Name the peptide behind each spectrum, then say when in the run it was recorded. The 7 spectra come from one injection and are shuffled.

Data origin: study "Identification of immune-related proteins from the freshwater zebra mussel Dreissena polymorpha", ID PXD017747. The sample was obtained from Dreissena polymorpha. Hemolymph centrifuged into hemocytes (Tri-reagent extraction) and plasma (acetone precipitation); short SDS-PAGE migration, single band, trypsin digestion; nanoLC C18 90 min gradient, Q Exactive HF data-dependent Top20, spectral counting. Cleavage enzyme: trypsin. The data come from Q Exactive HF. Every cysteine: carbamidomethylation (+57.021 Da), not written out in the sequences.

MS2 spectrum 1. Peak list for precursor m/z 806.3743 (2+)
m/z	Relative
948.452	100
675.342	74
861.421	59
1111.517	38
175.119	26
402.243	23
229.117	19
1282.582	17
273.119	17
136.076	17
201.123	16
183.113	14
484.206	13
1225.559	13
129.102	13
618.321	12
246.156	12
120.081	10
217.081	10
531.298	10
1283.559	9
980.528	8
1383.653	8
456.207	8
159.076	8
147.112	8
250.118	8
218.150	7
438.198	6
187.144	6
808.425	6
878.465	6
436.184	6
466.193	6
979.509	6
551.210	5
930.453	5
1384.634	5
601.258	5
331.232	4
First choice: LDTGNYSWGSEGVAR
Probability correct: 99%
Labelled peaks:
y1 175.12
y2 246.16
y4 402.24
y6 618.32
y7 675.34
y8 861.42
y9 948.45
y10 1111.52
y11 1225.56
y12 1282.58
b2 229.12
b5-NH3 484.21
a2 201.12
int(TG) 159.08
int(DT) 217.08
int(TGN) 273.12
int(TGNY) 436.18
Y immonium 136.08
Elution time: 53.3 minutes

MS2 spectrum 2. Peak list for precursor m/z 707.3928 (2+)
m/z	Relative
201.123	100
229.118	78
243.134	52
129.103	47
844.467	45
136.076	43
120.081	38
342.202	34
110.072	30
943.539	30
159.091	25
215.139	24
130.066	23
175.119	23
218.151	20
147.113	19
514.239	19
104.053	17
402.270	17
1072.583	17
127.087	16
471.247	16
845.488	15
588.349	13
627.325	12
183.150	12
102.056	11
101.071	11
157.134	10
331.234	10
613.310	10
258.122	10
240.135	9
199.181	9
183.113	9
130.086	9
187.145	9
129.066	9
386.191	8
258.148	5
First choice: DILEVGAQWAIAK
Probability correct: 99%
Labelled peaks:
y1 147.11
y2 218.15
y3 331.23
y4 402.27
y5 588.35
y8 844.47
y9 943.54
y10 1072.58
b2 229.12
b3 342.20
b4 471.25
y1-H2O 129.10
y1-NH3 130.09
a2 201.12
int(GA) 129.07
int(LE-CO) 215.14
int(LE) 243.13
int(WA) 258.12
Q immonium 101.07
E immonium 102.06
W immonium 159.09
Elution time: 79.2 minutes

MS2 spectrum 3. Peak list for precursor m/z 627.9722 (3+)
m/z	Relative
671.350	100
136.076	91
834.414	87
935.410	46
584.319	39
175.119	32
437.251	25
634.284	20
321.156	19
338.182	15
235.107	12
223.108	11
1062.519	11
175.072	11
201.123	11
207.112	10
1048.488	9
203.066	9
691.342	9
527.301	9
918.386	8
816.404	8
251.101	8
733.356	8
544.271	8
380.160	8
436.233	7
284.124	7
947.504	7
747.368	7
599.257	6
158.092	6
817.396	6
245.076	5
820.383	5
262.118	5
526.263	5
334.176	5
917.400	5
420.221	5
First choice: DSVKNFEDIYSFVYR
Probability correct: 99%
Labelled peaks:
y1 175.12
y2 338.18
y3 437.25
y4 584.32
y5 671.35
y6 834.41
y7 947.50
y8 1062.52
b2 203.07
b5 544.27
b6 691.34
b7 820.38
b8 935.41
b9 1048.49
y1-NH3 158.09
y2-NH3 321.16
y3-NH3 420.22
y6-H2O 816.40
b3-H2O 284.12
b5-H2O 526.26
b8-H2O 917.40
b8-NH3 918.39
a2 175.07
int(SF-CO) 207.11
int(YS-CO) 223.11
int(SF) 235.11
int(ED) 245.08
int(YS) 251.10
int(NF) 262.12
int(SFV) 334.18
Y immonium 136.08
Elution time: 77.8 minutes

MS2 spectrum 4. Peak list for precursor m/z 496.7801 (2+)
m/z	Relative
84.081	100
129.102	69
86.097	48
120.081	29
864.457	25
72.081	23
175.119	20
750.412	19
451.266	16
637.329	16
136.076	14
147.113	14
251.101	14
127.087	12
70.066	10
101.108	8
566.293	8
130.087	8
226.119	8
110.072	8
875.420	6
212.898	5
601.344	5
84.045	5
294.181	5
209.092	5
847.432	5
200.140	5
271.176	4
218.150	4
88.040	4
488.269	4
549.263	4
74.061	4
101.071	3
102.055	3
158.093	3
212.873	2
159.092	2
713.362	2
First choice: KNLADYLR
Probability correct: 85%
Lower-ranked matches: KNIADYLR 10%
I/L variants: identical fragment masses.
Labelled peaks, assuming the first:
y1 175.12
y3 451.27
y4 566.29
y5 637.33
y6 750.41
y7 864.46
y1-NH3 158.09
y2-NH3 271.18
y4-NH3 549.26
y7-NH3 847.43
b2-NH3 226.12
a1 101.11
precursor-NH3 2+ 488.27
K-NH3 immonium 84.08
L/I immonium 86.10
D immonium 88.04
Y immonium 136.08
Elution time: 44.9 minutes

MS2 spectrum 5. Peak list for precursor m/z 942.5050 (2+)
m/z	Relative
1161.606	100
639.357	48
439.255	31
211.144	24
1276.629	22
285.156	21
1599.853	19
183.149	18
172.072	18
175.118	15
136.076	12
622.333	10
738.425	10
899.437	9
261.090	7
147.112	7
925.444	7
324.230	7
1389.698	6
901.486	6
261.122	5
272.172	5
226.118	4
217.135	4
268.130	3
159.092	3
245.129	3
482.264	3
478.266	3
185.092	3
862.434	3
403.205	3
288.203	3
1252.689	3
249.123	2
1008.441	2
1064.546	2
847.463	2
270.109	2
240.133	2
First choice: NGLPLIDPYYVPPGNVR
Probability correct: 99%
Labelled peaks:
y1 175.12
y6 639.36
y7 738.43
y8 901.49
y9 1064.55
y10 1161.61
y11 1276.63
y14 1599.85
b2 172.07
b3 285.16
y6-NH3 622.33
b3-NH3 268.13
b5-NH3 478.27
int(LP-CO) 183.15
int(LP) 211.14
int(PY) 261.12
int(LPL) 324.23
int(PLID) 439.26
Y immonium 136.08
Elution time: 77.3 minutes

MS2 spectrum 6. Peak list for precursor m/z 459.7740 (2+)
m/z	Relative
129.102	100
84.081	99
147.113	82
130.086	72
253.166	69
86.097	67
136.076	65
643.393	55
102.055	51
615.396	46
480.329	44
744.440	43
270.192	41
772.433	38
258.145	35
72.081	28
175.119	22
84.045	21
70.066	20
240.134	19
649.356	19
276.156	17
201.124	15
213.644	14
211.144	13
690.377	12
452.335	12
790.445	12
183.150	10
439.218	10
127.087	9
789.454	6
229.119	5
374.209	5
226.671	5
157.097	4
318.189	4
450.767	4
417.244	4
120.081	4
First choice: LRPLYEK
Probability correct: 98%
Labelled peaks:
y1 147.11
y2 276.16
y3 439.22
y5 649.36
b2 270.19
b4 480.33
b5 643.39
b6 772.43
y1-H2O 129.10
y1-NH3 130.09
y2-H2O 258.15
b2-NH3 253.17
a4 452.34
a5 615.40
a6 744.44
precursor-H2O 2+ 450.77
int(PL-CO) 183.15
int(PL) 211.14
int(PLY) 374.21
P immonium 70.07
E-H2O immonium 84.05
K-NH3 immonium 84.08
L/I immonium 86.10
E immonium 102.06
Y immonium 136.08
Elution time: 25.1 minutes

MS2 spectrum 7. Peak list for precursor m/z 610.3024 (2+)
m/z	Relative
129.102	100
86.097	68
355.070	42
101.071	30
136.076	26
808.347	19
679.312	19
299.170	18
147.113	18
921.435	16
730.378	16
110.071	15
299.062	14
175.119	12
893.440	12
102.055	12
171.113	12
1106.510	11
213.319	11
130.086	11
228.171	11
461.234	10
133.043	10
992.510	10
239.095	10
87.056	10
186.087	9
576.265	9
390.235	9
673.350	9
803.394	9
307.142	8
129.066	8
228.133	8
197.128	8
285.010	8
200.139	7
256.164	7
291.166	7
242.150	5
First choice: IGQLECEATAK
Probability correct: 99%
Labelled peaks:
y1 147.11
y4 390.24
y6 679.31
y7 808.35
y8 921.44
y10 1106.51
b2 171.11
b3 299.17
y1-H2O 129.10
y1-NH3 130.09
y2-H2O 200.14
L/I immonium 86.10
Q immonium 101.07
E immonium 102.06
C(cam) immonium 133.04
Elution time: 30.6 minutes